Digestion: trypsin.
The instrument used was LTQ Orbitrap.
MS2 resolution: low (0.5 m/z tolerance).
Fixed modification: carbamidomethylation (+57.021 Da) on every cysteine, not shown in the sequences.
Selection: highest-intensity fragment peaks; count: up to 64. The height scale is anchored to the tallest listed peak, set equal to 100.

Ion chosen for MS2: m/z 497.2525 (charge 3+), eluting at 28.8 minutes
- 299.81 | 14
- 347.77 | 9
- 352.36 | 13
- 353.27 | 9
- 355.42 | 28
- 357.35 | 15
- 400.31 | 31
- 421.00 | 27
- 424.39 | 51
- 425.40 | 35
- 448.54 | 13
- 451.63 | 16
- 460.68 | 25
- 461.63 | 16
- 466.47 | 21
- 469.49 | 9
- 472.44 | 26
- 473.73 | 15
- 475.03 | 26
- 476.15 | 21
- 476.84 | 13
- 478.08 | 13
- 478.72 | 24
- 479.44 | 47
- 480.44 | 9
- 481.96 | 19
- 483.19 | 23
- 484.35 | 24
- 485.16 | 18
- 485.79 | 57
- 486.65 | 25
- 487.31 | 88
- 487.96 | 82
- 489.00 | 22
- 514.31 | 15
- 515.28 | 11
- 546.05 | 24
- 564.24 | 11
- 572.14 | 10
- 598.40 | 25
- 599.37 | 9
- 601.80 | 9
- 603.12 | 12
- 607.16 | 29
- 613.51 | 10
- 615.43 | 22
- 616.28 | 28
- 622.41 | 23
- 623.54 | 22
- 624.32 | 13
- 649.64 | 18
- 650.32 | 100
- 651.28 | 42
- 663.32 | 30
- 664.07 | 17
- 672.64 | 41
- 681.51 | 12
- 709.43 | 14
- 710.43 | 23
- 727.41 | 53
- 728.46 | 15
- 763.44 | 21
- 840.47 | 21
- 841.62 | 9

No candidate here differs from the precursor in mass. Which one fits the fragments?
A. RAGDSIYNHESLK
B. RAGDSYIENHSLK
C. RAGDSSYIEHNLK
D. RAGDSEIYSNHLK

B

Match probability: 0.99
Ions assigned: 400.31 is b4+ | 421.00 is y7++ | 484.35 is y4+ | 487.31 is b5+ | 546.05 is y9++ | 598.40 is y5+ | 599.37 is y5+ M+1 | 650.32 is b6+ | 651.28 is b6+ M+1 | 672.64 is b12++ | 727.41 is y6+ | 728.46 is y6+ M+1 | 763.44 is b7+ | 840.47 is y7+ | 841.62 is y7+ M+1